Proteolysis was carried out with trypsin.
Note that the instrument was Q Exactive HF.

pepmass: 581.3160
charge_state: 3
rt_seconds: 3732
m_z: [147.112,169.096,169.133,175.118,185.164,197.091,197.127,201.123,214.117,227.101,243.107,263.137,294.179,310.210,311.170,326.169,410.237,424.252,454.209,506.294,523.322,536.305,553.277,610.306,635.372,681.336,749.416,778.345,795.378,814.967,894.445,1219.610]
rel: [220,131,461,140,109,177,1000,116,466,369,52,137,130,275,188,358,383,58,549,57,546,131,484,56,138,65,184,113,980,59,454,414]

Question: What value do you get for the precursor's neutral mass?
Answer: Using (m/z − 1.00728) × 3, the mass is 1740.926 Da.

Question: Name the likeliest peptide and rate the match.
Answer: VNPVIPEVVNQVC(+57.02)FK (confidence 99%)

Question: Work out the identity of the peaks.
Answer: 147.112 is y1, 169.133 is int. PV-CO, 197.091 is b2-NH3, 197.127 is int. PV, 214.117 is b2, 227.101 is int. PE, 243.107 is int. NQ, 294.179 is y2, 310.210 is int. PVI, 311.170 is b3, 326.169 is int. PEV, 410.237 is b4, 424.252 is int. NPVI, 454.209 is y3, 506.294 is b5-NH3, 523.322 is b5, 536.305 is int. PVIPE, 553.277 is y4, 610.306 is y10^2, 635.372 is int. PVIPEV, 681.336 is y5, 749.416 is b7, 778.345 is y6-NH3, 795.378 is y6, 894.445 is y7, 1219.610 is y10

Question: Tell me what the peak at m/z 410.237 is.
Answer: mz=410.237; ion=b4; description=the first 4 residues (VNPV), charge 1+